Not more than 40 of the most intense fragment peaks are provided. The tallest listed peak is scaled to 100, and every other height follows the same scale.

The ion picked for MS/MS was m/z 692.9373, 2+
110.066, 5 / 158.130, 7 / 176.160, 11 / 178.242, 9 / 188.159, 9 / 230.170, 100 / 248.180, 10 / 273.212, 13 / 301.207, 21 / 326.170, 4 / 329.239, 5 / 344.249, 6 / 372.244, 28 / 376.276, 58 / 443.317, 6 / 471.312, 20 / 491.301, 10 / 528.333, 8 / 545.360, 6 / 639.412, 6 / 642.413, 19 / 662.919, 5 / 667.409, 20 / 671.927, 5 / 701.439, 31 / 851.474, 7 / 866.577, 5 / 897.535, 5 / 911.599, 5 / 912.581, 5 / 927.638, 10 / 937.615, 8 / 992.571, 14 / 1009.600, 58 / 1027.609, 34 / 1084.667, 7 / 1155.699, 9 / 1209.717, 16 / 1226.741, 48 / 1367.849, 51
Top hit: [+229.1629]-AAVGRPLDK[+229.1629] [0.99]
Elemental formula: C56[13C]8H111N15[15N]2O16
Mass error: -0.2 ppm
Backbone bonds with an ion: 7 of 8
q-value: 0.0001
Species: Homo sapiens
Peak labels:
y1 376.276
y2 491.301
y4 701.439
y8 1084.667
b1 301.207
b2 372.244
b3 471.312
b4 528.333
b8 1009.600
y6-NH3 897.535
b5-NH3 667.409
b8-NH3 992.571
a1 273.212
a2 344.249
a3 443.317
internal PLD 326.170
tag ion 230.170

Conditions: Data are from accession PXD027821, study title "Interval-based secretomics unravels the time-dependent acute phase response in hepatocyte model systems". The sample was obtained from Homo sapiens. Recorded for this sample: material: secretome (cell culture supernatant). Proteins were subjected to digestion with trypsin. Instrument: Q Exactive.